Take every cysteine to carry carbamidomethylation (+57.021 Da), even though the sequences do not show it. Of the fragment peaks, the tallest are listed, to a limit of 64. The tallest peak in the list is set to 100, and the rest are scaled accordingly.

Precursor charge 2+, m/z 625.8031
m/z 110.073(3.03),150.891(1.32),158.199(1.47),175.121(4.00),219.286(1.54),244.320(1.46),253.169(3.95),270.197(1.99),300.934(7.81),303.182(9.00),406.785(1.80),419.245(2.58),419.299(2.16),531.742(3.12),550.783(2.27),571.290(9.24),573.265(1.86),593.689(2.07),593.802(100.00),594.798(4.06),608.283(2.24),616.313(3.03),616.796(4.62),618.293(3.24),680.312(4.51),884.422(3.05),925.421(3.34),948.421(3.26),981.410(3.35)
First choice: LRGEDTM[Oxidation]EQR
Confidence: fairly high, 90%
Lower-ranked matches: none
Mods: oxidation on M7
Chemical formula: C48H83N17O20S
Calculated mass: 1249.5721 Da
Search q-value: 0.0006
Ions assigned: 175.12 -> y1, 303.18 -> y2, 680.31 -> y5, 981.41 -> y8, 270.20 -> b2, 571.29 -> b5, 948.42 -> b8, 616.31 -> y5-CH4SO, 253.17 -> b2-NH3, 884.42 -> b8-CH4SO, 593.80 -> precursor-CH4SO(2+), 616.80 -> precursor-H2O(2+)

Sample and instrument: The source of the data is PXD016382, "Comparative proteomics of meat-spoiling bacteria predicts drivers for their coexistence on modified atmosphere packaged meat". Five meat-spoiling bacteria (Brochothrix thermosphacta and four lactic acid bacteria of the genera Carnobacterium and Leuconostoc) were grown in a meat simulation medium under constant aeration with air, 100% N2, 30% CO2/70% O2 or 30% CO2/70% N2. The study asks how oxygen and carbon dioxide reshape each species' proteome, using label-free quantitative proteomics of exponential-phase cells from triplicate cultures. Sample details: material: bacterial cells; medium: meat simulation medium; time: exponential growth phase. Protein digestion was performed with trypsin. Recorded with HCD fragmentation (instrument: Q Exactive HF-X).